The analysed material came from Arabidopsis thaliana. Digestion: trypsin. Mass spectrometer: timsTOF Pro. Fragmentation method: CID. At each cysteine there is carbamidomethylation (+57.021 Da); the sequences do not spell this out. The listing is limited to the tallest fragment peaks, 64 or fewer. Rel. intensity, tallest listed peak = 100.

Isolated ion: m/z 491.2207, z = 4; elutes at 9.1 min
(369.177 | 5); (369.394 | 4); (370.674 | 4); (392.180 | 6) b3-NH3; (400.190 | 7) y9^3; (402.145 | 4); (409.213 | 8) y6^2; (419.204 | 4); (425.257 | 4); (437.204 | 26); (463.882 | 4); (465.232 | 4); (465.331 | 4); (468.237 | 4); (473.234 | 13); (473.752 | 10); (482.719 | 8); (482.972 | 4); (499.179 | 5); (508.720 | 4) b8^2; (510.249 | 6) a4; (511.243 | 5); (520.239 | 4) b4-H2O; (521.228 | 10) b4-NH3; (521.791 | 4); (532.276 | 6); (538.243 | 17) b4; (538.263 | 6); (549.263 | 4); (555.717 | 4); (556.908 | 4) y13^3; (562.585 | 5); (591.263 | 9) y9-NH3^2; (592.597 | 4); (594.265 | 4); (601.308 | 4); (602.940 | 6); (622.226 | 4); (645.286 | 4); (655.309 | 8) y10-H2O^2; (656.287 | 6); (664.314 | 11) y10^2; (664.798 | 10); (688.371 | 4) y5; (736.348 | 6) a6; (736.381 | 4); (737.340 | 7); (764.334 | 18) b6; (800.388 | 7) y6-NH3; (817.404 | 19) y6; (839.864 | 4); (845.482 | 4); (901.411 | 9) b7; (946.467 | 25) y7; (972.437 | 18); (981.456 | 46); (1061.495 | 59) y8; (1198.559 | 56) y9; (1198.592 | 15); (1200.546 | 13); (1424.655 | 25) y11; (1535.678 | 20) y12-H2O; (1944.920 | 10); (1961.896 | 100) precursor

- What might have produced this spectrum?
  HRDEPEHDEEWNRGR, probability 99%

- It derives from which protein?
  (thale cress) hypothetical protein (At5g55670, A0A654GBI9), residues 662 to 676 (shared; other genes: 2).